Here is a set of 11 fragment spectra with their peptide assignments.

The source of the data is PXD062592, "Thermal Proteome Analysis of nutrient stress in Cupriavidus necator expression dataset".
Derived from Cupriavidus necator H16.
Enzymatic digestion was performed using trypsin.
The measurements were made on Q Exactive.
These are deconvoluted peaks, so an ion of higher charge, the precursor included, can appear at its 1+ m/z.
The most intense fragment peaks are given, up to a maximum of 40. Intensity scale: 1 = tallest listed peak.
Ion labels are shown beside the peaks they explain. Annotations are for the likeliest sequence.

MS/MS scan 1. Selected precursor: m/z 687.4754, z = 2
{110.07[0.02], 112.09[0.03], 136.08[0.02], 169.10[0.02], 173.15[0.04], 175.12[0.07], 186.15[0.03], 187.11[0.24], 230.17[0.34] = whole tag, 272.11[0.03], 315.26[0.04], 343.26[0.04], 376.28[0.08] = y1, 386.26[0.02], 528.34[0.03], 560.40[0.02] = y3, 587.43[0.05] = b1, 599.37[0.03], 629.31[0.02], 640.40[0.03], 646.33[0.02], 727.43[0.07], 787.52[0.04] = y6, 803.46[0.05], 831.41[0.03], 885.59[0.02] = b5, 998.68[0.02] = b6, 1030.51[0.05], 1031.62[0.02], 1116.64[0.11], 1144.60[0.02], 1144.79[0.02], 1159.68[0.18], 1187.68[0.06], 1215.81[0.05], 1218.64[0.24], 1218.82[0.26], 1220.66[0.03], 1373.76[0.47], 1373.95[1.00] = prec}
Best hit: (+229.16)-K(+229.16)AGVALK(+229.16)
Estimated probability: 0.90
Explained intensity: 40%; Measured neutral mass: 1372.936 Da

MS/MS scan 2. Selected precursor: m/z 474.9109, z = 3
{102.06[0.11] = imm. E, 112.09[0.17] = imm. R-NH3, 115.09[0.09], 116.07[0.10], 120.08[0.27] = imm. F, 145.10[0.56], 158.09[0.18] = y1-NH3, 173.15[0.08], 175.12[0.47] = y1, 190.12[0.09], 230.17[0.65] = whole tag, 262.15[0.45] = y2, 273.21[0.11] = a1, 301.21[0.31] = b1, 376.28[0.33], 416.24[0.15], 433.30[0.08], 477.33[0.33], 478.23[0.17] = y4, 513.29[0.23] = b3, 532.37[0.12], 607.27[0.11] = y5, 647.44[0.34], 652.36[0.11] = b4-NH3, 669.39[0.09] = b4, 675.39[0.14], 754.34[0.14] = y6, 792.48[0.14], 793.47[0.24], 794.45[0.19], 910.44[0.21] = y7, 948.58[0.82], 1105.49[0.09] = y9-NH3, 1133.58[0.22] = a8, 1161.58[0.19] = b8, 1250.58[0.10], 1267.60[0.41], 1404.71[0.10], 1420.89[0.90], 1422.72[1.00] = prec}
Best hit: (+229.16)-APDRFESESR
Estimated probability: 0.99
Explained intensity: 50%; Measured neutral mass: 1421.711 Da

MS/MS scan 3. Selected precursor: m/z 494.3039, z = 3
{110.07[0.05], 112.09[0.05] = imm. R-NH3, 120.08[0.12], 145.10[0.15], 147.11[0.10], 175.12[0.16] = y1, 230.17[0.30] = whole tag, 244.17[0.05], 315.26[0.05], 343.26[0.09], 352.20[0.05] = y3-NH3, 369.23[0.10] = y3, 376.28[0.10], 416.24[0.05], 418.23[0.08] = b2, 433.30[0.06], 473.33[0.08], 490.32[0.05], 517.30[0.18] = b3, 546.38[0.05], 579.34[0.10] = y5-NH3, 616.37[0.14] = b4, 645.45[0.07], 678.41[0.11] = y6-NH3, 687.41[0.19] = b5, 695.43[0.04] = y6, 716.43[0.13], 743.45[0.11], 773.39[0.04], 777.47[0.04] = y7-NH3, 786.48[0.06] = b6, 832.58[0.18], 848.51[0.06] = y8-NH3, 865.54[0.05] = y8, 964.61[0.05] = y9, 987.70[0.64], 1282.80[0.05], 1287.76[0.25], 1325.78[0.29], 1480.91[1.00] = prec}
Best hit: (+229.16)-GMVVAVVARPPR
Estimated probability: 0.99
Explained intensity: 50%; Measured neutral mass: 1479.890 Da

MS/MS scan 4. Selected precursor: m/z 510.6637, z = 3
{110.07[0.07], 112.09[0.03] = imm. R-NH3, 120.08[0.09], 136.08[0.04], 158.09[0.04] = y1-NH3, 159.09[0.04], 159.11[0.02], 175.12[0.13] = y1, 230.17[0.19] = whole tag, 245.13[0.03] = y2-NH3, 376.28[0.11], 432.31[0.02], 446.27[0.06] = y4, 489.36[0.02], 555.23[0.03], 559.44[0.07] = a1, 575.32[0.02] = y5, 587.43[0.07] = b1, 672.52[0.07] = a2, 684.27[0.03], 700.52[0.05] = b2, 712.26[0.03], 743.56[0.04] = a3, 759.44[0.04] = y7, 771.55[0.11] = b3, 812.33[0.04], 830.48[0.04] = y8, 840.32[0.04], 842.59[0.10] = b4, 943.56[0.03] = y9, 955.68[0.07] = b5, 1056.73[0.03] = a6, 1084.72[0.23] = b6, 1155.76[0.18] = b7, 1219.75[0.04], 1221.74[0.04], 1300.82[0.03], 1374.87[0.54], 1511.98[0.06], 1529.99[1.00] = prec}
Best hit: (+229.16)-K(+229.16)LAALEALSR
Estimated probability: 0.99
Explained intensity: 67%; Measured neutral mass: 1528.969 Da

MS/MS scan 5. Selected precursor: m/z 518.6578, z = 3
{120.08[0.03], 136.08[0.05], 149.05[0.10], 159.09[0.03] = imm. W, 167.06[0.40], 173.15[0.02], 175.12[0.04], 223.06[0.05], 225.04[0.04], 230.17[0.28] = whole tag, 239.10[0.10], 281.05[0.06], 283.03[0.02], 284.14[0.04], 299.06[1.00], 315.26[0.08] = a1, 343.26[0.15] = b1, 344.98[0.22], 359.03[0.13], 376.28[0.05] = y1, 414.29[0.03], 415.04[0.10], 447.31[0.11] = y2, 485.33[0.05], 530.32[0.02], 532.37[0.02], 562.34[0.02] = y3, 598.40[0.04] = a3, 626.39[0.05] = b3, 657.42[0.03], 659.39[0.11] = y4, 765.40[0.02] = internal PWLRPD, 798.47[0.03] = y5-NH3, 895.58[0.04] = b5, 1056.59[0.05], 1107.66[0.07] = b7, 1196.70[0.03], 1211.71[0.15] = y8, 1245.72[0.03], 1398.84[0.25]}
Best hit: (+229.16)-LPWLRPDAK(+229.16)
Estimated probability: 0.99
Explained intensity: 29%; Measured neutral mass: 1552.952 Da

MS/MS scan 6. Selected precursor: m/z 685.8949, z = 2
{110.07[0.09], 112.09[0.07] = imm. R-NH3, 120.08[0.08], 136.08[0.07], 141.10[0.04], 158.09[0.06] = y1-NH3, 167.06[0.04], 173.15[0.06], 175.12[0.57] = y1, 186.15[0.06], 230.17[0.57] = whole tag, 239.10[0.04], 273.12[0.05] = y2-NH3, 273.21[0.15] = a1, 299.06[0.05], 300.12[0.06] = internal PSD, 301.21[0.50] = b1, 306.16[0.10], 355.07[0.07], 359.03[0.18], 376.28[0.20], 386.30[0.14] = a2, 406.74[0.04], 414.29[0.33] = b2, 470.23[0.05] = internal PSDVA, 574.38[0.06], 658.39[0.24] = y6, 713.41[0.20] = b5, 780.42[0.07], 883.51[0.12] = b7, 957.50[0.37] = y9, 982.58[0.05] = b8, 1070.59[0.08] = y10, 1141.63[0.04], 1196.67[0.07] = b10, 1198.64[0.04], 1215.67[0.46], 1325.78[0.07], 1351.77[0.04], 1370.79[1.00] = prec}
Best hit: (+229.16)-AIPSDVAVVDR
Estimated probability: 0.99
Explained intensity: 71%; Measured neutral mass: 1369.775 Da

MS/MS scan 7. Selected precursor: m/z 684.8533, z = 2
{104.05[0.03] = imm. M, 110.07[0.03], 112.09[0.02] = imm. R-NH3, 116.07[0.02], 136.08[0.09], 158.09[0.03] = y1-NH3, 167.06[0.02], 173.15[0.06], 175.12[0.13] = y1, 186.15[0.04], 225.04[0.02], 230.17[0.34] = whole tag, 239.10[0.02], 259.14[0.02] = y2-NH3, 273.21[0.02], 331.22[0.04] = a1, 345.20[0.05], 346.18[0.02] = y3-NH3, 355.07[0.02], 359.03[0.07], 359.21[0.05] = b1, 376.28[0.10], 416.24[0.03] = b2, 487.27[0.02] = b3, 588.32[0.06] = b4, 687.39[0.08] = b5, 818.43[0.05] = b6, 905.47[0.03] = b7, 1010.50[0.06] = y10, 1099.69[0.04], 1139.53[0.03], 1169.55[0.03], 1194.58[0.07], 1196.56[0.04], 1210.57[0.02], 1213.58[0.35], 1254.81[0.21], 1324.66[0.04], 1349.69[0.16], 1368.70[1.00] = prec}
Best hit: (+229.16)-EGATVMSTSTR
Estimated probability: 0.99
Explained intensity: 57%; Measured neutral mass: 1367.692 Da

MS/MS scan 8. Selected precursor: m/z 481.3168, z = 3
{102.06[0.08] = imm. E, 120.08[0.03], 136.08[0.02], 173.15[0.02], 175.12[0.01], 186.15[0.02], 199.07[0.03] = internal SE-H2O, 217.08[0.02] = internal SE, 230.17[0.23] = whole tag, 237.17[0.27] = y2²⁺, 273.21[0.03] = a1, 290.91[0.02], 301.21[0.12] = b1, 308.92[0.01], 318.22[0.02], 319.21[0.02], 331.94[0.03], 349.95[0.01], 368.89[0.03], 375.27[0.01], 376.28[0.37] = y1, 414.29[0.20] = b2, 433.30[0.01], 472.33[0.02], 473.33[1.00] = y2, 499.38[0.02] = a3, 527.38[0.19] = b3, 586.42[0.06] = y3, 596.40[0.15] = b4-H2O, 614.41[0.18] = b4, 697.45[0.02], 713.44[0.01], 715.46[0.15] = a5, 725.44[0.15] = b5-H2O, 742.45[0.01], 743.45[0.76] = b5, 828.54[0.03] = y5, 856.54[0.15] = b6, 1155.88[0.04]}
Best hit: (+229.16)-AILSEILPK(+229.16)
Estimated probability: 0.99
Explained intensity: 92%; Measured neutral mass: 1440.929 Da

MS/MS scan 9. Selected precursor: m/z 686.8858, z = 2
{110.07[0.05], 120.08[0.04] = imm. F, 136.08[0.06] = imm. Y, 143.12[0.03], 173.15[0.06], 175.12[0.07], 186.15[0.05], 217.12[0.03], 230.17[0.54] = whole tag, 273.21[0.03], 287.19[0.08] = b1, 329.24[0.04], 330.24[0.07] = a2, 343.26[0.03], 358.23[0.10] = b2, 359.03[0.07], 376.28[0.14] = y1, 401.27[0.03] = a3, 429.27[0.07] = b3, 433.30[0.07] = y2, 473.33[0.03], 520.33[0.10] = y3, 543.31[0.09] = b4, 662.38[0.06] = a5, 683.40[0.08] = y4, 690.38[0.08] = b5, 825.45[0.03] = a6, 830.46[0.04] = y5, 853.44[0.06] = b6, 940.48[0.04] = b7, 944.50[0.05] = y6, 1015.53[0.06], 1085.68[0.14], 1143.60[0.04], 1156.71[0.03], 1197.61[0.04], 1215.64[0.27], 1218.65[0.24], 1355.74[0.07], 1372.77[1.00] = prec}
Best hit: (+229.16)-GAANFYSGK(+229.16)
Estimated probability: 0.99
Explained intensity: 67%; Measured neutral mass: 1371.757 Da

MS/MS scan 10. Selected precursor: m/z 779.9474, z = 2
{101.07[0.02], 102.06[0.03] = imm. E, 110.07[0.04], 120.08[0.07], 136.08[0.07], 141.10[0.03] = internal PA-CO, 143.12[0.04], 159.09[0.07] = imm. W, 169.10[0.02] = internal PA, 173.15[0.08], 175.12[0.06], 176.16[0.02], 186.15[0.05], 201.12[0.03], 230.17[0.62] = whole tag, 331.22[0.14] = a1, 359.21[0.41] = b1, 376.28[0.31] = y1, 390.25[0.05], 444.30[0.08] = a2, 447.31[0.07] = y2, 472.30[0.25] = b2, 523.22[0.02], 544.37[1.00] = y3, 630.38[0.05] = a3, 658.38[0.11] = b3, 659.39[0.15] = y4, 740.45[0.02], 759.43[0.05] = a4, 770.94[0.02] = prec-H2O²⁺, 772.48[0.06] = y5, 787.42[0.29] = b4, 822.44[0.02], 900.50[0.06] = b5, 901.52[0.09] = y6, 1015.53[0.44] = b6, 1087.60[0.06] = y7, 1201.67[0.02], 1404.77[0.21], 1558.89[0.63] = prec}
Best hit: (+229.16)-ELWEIDPAK(+229.16)
Estimated probability: 0.99
Explained intensity: 86%; Measured neutral mass: 1557.880 Da

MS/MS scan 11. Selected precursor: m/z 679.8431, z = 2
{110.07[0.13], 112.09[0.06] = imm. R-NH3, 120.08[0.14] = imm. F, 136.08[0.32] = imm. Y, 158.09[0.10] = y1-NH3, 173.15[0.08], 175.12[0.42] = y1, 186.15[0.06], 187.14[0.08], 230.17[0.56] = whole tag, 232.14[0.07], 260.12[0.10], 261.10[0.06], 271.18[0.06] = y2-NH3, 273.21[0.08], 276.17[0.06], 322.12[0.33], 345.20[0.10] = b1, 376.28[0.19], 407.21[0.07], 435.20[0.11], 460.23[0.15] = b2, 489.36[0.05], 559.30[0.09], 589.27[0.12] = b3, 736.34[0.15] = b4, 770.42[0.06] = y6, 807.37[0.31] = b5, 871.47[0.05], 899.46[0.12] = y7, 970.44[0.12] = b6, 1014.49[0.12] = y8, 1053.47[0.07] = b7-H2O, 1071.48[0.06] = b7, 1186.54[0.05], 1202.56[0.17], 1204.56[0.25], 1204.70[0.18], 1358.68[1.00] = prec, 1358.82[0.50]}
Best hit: (+229.16)-DDEFAYTIR
Estimated probability: 0.99
Explained intensity: 59%; Measured neutral mass: 1357.672 Da